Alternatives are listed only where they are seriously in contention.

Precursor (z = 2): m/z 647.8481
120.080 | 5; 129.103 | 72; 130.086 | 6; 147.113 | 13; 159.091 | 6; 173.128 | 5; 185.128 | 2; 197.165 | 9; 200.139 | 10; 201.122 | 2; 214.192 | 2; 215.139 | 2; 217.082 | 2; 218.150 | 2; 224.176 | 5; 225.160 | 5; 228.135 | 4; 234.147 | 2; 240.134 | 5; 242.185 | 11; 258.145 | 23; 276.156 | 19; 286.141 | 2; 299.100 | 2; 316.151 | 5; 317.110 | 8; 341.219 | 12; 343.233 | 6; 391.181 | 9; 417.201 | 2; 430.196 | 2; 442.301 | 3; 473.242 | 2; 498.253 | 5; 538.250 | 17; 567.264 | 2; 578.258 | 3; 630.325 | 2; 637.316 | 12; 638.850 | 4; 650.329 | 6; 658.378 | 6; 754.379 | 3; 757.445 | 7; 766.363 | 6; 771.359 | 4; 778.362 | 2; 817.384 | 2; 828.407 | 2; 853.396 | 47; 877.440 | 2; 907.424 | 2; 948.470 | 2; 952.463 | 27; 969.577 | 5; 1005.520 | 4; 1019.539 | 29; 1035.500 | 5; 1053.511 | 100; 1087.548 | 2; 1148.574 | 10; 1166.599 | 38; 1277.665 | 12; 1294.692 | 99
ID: KLTVSEVFDEK 99%
Modifications: none | Chemical formula: C58H95N13O20 | Calculated mass: 1293.6816 Da | Matched intensity: 83% | Bond coverage: 10 of 10 | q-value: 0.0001 | Neutral mass: 1293.682 Da | Stretches of unproven order: none
Peak assignments: {"y9": 1053.51, "parent": 1294.69, "y1-18": 129.10, "y7": 853.40, "y10": 1166.60, "b9": 1019.54, "y8": 952.46, "y2-18": 258.15, "y2": 276.16, "y4": 538.25, "y1": 147.11, "y5": 637.32, "b2": 242.19, "b10": 1148.57, "y3": 391.18, "b7": 757.45, "y6": 766.36, "b6": 658.38, "y1-17": 130.09, "b3": 343.23, "int(VSE)": 316.15, "b2-18": 224.18, "b2-17": 225.16, "imm(F)": 120.08, "y9-18": 1035.50, "int(TV-28)": 173.13, "parent-18^2": 638.85, "b4": 442.30, "int(TV)": 201.12, "int(SE)": 217.08, "int(TVSE)": 417.20, "int(LT)": 215.14, "a2": 214.19}

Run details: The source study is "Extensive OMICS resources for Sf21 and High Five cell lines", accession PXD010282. The study covers Spodoptera frugiperda and Trichoplusia ni. Sample conditions: strain: High Five; material: cells; extract: tryptic peptides, high pH reversed-phase prefractionated; method: MaxQuant Andromeda peak list, HCD FTMS. The proteins had been digested by trypsin. Processing: isotope clusters collapsed and converted to charge 1; other peaks left as measured.